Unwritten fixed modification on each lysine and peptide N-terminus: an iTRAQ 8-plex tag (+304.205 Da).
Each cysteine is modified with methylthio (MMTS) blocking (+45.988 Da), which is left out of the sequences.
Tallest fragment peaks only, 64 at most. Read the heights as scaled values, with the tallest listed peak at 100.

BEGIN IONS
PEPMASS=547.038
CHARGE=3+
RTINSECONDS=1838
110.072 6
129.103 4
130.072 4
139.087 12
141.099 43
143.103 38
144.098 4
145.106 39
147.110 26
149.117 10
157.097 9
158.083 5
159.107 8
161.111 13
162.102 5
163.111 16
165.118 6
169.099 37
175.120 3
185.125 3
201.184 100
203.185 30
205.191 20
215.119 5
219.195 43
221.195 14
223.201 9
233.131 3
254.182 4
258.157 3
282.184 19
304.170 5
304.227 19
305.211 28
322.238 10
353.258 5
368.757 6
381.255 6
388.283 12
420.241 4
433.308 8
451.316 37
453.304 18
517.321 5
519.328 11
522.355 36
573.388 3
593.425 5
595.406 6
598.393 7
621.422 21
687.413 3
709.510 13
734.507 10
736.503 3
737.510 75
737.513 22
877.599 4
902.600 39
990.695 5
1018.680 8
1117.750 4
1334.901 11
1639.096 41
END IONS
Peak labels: 451.316 y1 | 522.355 y2 | 621.422 y3 | 734.507 y4 | 902.600 y6 | 737.513 b1 | 453.304 b3^2+ | 1018.680 b4 | 1117.750 b5 | 433.308 y1-18 | 709.510 a1 | 877.599 a3 | 990.695 a4 | 1639.096 parent | 305.211 tag ion
Peptide matches:
1) KPALVAK (98%)
Modifications: only the fixed ones; Molecular formula: C55[13C]21H135N18[15N]3O17; Calculated monoisotopic mass: 1638.0960 Da; Bonds covered: 5 of 6; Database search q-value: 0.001

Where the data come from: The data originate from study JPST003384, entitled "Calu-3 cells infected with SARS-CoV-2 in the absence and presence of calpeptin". Organism of origin: Homo sapiens. The sample: strain: Calu-3; material: cells. Protease used: trypsin. The instrument used was TripleTOF 5600.